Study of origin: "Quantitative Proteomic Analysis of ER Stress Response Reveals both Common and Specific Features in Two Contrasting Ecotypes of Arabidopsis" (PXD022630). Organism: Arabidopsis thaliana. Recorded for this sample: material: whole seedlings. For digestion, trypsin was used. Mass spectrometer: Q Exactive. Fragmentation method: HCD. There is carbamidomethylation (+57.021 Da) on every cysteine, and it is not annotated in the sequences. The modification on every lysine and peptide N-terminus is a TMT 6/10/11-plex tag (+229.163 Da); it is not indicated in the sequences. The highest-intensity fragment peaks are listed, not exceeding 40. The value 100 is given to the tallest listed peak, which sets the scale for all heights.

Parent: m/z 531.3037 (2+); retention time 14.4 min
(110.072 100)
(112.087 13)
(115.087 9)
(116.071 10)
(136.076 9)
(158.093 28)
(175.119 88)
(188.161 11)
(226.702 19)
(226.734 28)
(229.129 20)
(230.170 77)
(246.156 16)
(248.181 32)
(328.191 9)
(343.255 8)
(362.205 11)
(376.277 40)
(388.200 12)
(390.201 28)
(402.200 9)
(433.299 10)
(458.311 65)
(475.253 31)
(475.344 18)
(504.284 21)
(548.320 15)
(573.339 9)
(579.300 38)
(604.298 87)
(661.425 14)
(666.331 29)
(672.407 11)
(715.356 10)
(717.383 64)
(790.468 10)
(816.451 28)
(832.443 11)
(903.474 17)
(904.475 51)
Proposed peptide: CVDLVAR
Probability: 90%
Runners-up: none found
Modifications: only the fixed ones; Molecular formula: C42[13C]4H81N12[15N]O13S; Precursor error: +2.5 ppm; Backbone bonds with an ion: 6 of 6; Measured neutral mass: 1060.593 Da; Residues whose order the peaks leave open: none
Ion assignments: 112.087 immonium R-NH3, 158.093 y1-NH3, 175.119 y1, 229.129 y2-NH3, 230.170 intact tag, 246.156 y2, 328.191 internal-VDL, 362.205 a1, 390.201 b1, 458.311 y4, 573.339 y5, 604.298 b3, 672.407 y6, 717.383 b4, 816.451 b5